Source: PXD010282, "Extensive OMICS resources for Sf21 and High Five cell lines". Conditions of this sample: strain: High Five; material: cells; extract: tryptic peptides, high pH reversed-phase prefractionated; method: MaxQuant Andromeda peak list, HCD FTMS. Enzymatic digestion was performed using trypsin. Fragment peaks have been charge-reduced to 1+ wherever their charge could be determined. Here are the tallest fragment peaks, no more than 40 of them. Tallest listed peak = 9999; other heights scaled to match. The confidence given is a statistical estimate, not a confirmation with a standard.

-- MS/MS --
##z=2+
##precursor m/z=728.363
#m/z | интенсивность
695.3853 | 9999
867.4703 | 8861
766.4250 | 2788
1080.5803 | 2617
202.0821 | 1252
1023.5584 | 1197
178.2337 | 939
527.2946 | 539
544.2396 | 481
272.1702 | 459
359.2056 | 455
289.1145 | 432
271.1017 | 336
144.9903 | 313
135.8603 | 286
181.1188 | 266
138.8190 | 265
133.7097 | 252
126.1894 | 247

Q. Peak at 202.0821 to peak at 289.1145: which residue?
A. Spacing 87.0324 -> serine (S), residue mass 87.0320.

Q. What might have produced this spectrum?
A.
1) SNSSGGVTAPAPASPR (99%)

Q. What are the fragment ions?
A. 202.0821 -> b2, 271.1017 -> b3-H2O, 272.1702 -> y2, 289.1145 -> b3, 359.2056 -> y3, 527.2946 -> y5, 695.3853 -> y7, 766.4250 -> y8, 867.4703 -> y9, 1023.5584 -> y11, 1080.5803 -> y12

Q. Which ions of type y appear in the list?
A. y2, y3, y5, y7, y8, y9, y11 and y12.

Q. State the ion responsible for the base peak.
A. The annotation at m/z 695.3853 is y7, which stands for the last 7 residues (PAPASPR), charge 1+.

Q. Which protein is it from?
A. Tyrosine-protein kinase (LOC118275722, A0A9R0DEI7, Spodoptera frugiperda), residues 756 to 771 (other genes whose proteins hold it: 1).

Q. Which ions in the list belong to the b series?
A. b2 and b3.